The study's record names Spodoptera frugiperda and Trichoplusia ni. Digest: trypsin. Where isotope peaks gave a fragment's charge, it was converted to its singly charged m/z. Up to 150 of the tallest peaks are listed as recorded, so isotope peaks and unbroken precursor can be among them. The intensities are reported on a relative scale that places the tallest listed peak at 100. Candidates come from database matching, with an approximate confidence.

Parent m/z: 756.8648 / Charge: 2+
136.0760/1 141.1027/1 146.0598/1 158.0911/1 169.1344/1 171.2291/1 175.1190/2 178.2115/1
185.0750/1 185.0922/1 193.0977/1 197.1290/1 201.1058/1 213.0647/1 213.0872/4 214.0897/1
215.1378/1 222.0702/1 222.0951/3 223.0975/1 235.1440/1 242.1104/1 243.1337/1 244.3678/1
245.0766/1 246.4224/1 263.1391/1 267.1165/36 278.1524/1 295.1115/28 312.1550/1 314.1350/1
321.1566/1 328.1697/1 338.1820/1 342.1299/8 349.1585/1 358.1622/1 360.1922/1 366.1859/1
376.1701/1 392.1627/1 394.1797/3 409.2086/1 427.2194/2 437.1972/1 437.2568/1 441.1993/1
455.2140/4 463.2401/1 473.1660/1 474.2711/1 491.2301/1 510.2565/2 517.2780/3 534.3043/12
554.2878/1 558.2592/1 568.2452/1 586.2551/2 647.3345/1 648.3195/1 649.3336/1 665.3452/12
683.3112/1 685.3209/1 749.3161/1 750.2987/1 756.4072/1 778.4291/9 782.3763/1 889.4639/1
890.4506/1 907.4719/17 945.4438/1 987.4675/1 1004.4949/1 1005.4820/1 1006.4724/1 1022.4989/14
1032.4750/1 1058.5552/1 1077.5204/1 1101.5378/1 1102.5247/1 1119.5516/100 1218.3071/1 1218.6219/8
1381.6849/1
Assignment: MYVPDEIMPVYR (very high, 99%)
Modifications: none
Formula: C69H105N15O19S2
Calculated mass: 1511.7153 Da
Precursor error: -0.1 ppm
Intensity explained: 95%
Backbone bonds with an ion: 10 of 11
Protein match: Pyridoxal kinase (LOC113499034, A0A7E5W3S8)
Measured neutral mass: 1511.715 Da
Assignments:
| m/z | ion |
|---|---|
| 136.0760 | immonium Y |
| 158.0911 | y1-NH3 |
| 169.1344 | internal VP-CO |
| 175.1190 | y1 |
| 185.0922 | internal PD-CO |
| 197.1290 | internal VP |
| 213.0872 | internal PD |
| 214.0897 | internal PD isotope |
| 215.1378 | internal EI-CO |
| 235.1440 | internal YV-CO |
| 243.1337 | internal EI |
| 245.0766 | internal DE |
| 263.1391 | internal YV |
| 267.1165 | a2 |
| 295.1115 | b2 |
| 312.1550 | internal VPD |
| 321.1566 | y2-NH3 |
| 328.1697 | internal MPV |
| 338.1820 | y2 |
| 342.1299 | internal PDE |
| 358.1622 | internal DEI |
| 360.1922 | internal YVP |
| 366.1859 | a3 |
| 376.1701 | b3-H2O |
| 394.1797 | b3 |
| 441.1993 | internal VPDE |
| 455.2140 | internal PDEI |
| 463.2401 | a4 |
| 491.2301 | b4 |
| 517.2780 | y4-NH3 |
| 534.3043 | y4 |
| 586.2551 | internal PDEIM |
| 648.3195 | y5-NH3 |
| 665.3452 | y5 |
| 683.3112 | internal PDEIMP |
| 778.4291 | y6 |
| 889.4639 | y7-H2O |
| 890.4506 | y7-NH3 |
| 907.4719 | y7 |
| 1004.4949 | y8-H2O |
| 1022.4989 | y8 |
| 1101.5378 | y9-H2O |
| 1102.5247 | y9-NH3 |
| 1119.5516 | y9 |
| 1218.6219 | y10 |
| 1381.6849 | y11 |